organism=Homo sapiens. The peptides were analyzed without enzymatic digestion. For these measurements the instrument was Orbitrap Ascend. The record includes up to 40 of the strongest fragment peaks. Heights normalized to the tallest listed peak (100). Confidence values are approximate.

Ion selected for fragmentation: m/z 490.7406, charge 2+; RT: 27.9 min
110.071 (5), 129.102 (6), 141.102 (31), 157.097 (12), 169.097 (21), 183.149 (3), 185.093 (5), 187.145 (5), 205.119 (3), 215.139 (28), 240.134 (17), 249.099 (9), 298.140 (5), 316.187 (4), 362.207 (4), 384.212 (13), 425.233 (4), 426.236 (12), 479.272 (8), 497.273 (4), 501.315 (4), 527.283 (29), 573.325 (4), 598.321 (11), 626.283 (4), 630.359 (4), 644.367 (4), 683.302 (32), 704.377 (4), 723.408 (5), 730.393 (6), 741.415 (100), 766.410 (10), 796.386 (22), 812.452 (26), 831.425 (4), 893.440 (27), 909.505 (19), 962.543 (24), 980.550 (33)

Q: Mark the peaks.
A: y7 = 683.302 | y9 = 893.440 | y8 = 796.386 | a2 = 157.097 | b2 = 185.093 | y6 = 626.283 | b9 = 831.425

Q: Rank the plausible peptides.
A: SPLGSKSSSM
Chance of being right: 0.99
Likely co-fragmented peptide: APAPAEKTPV, charge 2, m/z 490.77; its peaks: b2 = 169.097 | y2 = 215.139 | b3 = 240.134 | y3 = 316.187 | y5 = 573.325 | y7 = 741.415 | b8 = 766.410 | y8 = 812.452 | y9 = 909.505